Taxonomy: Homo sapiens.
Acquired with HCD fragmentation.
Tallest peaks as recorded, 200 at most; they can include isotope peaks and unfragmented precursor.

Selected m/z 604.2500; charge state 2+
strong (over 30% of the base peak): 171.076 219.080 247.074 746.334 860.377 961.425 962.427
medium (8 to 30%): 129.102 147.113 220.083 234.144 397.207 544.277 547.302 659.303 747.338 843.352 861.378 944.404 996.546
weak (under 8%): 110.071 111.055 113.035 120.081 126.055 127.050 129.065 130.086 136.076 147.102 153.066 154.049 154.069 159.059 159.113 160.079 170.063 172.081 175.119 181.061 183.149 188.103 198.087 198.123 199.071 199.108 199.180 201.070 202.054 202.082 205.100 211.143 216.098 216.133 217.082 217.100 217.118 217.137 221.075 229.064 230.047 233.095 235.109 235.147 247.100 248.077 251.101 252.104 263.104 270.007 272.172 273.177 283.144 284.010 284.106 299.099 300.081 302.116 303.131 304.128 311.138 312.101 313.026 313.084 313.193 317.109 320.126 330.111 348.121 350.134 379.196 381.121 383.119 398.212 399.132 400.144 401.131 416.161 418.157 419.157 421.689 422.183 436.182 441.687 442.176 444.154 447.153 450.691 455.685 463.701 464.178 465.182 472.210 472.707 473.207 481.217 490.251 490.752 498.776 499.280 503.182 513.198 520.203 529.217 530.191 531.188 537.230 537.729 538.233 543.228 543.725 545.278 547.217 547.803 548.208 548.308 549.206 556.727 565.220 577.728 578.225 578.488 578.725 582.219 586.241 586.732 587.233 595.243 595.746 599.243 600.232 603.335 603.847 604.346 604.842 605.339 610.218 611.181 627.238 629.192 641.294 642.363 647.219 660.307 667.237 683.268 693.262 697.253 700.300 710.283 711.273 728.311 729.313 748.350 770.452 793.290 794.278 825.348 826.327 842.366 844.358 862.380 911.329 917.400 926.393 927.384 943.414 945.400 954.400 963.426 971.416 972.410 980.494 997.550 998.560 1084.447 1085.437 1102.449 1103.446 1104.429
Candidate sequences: {"DMTNSDFYSK": 0.99}
Chemical formula: C51H74N12O20S
Theoretical neutral mass: 1206.4863 Da
Matched intensity: 69%
Protein's organism: Homo sapiens
Neutral mass: 1206.485 Da
Interpreted peaks: [(147.113, "y1"), (234.144, "y2"), (397.207, "y3"), (544.277, "y4"), (659.303, "y5"), (746.334, "y6"), (860.377, "y7"), (961.425, "y8"), (481.217, "y8++"), (247.074, "b2"), (348.121, "b3"), (129.102, "y1-H2O"), (130.086, "y1-NH3"), (216.133, "y2-H2O"), (217.118, "y2-NH3"), (379.196, "y3-H2O"), (641.294, "y5-H2O"), (842.366, "y7-H2O"), (843.352, "y7-NH3"), (421.689, "y7-H2O++"), (422.183, "y7-NH3++"), (943.414, "y8-H2O"), (944.404, "y8-NH3"), (472.210, "y8-H2O++"), (472.707, "y8-NH3++"), (537.729, "y9-H2O++"), (229.064, "b2-H2O"), (330.111, "b3-H2O"), (444.154, "b4-H2O"), (531.188, "b5-H2O"), (219.080, "a2"), (320.126, "a3"), (595.243, "precursor-H2O++"), (188.103, "TN-CO internal"), (198.087, "TN-H2O internal"), (202.082, "NS internal"), (205.100, "MT-CO internal"), (216.098, "TN internal"), (233.095, "MT internal"), (235.109, "DF-CO internal"), (251.101, "YS internal"), (263.104, "DF internal"), (283.144, "FY-CO internal"), (299.099, "NSD-H2O internal"), (303.131, "TNS internal"), (311.138, "FY internal"), (317.109, "NSD internal"), (350.134, "SDF internal"), (418.157, "TNSD internal"), (464.178, "NSDF internal"), (513.198, "SDFY internal"), (120.081, "Imm-F"), (136.076, "Imm-Y"), (217.100, "TN internal M+1"), (220.083, "a2 M+1"), (235.147, "y2 M+1"), (248.077, "b2 M+1"), (398.212, "y3 M+1"), (419.157, "TNSD internal M+1"), (465.182, "NSDF internal M+1"), (473.207, "y8-NH3++ M+1"), (538.233, "y9-H2O++ M+1"), (545.278, "y4 M+1"), (595.746, "precursor-H2O++ M+1"), (660.307, "y5 M+1"), (747.338, "y6 M+1"), (844.358, "y7-NH3 M+1"), (861.378, "y7 M+1"), (862.380, "y7 M+2"), (945.400, "y8-NH3 M+1"), (962.427, "y8 M+1"), (963.426, "y8 M+2")]